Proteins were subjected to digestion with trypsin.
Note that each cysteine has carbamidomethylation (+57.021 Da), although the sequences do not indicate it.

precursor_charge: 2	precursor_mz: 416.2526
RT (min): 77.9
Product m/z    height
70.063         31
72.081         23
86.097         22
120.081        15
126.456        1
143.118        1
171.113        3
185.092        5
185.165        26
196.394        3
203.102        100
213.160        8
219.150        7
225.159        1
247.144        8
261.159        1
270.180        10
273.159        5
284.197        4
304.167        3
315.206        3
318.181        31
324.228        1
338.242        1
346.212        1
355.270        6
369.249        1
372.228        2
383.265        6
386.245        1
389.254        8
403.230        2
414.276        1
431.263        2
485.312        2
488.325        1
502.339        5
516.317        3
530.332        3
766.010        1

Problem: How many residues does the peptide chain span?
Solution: Residue count: 8.

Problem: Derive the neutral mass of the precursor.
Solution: Result 830.491 Da; calc: (m/z − 1.00728) × 2.

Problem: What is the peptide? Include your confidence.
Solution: VIGIFVPS (0.95)

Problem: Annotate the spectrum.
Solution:
y2	203.10
b2	213.16
b3	270.18
b4	383.27
b5	530.33
y2-H2O	185.09
a2	185.17
a4	355.27
a5	502.34
internal-IG-CO	143.12
internal-IG	171.11
internal-FV-CO	219.15
internal-FV	247.14
internal-IF	261.16
internal-IGI	284.20
internal-GIF	318.18
internal-IGIF	431.26
immonium P	70.06
immonium V	72.08
immonium L/I	86.10
immonium F	120.08